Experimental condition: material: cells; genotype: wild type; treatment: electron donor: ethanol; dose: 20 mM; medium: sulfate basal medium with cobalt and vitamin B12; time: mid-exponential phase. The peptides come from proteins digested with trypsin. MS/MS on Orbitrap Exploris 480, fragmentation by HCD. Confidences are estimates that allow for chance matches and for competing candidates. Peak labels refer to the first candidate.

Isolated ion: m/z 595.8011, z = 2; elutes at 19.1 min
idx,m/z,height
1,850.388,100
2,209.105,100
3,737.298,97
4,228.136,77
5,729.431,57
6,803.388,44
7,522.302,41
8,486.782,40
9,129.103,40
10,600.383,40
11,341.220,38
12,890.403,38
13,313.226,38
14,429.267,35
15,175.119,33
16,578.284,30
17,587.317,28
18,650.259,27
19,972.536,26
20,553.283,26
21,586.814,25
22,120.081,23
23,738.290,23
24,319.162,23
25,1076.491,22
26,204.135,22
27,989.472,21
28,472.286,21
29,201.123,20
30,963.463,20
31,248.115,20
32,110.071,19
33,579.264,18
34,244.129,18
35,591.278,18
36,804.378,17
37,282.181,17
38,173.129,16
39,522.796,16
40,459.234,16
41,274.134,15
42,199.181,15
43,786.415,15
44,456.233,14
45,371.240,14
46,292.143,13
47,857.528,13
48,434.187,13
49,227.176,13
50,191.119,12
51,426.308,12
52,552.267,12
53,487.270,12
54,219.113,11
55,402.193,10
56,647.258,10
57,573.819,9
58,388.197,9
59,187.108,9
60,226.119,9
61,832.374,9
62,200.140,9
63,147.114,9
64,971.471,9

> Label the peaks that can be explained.
- y8+, 850.388
- y7+, 737.298
- b3+, 228.136
- y1-H2O+, 129.103
- b4+, 341.220
- a4+, 313.226
- y6+, 650.259
- y3+, 319.162
- y2+, 204.135
- y9+, 963.463
- y4+, 434.187
- y2-NH3+, 187.108
- y8-H2O+, 832.374
- a3+, 200.140
- y1+, 147.114

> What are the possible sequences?
1. GGLILSSEDN(deam)GK - 99%

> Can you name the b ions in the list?
b3 and b4.

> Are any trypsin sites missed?
Missed sites: 0.

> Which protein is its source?
Serine hydroxymethyltransferase (glyA, A0A4P6HII6, Solidesulfovibrio carbinolicus), residues 233 to 244.

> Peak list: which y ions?
y1, y2, y3, y4, y6, y7, y8 and y9.